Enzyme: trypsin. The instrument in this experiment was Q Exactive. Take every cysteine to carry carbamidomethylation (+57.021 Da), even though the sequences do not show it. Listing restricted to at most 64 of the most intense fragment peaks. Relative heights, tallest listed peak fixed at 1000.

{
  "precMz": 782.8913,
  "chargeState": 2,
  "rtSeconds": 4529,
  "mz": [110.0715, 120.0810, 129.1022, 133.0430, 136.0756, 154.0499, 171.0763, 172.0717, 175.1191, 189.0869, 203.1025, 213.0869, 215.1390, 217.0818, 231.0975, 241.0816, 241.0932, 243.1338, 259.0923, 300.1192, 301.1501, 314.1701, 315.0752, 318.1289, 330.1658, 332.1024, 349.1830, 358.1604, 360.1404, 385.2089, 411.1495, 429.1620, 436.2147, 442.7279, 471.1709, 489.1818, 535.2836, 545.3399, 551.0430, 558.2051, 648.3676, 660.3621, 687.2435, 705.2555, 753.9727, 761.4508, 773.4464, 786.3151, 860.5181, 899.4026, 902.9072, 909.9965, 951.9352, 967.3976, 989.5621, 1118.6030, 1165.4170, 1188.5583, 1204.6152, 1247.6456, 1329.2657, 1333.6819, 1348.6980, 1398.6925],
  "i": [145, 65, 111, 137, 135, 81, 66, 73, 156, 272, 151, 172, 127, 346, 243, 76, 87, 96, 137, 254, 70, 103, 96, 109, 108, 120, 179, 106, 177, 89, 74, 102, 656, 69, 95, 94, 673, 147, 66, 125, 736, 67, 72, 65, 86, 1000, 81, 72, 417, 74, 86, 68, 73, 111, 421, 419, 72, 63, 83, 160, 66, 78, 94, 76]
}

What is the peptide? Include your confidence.
1. SETEEEVLLVSSSR: 0.99

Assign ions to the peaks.
175.1191 [y1] | 189.0869 [a2] | 203.1025 [int. ET-CO] | 213.0869 [int. ET-H2O] | 217.0818 [b2] | 231.0975 [int. ET] | 241.0816 [int. EE-H2O] | 259.0923 [int. EE] | 300.1192 [b3-H2O] | 318.1289 [b3] | 349.1830 [y3] | 358.1604 [int. EEV] | 360.1404 [int. ETE] | 429.1620 [b4-H2O] | 436.2147 [y4] | 489.1818 [int. ETEE] | 535.2836 [y5] | 558.2051 [b5-H2O] | 648.3676 [y6] | 687.2435 [b6-H2O] | 705.2555 [b6] | 761.4508 [y7] | 786.3151 [b7-H2O] | 860.5181 [y8] | 899.4026 [b8-H2O] | 989.5621 [y9] | 1118.6030 [y10] | 1247.6456 [y11] | 1348.6980 [y12]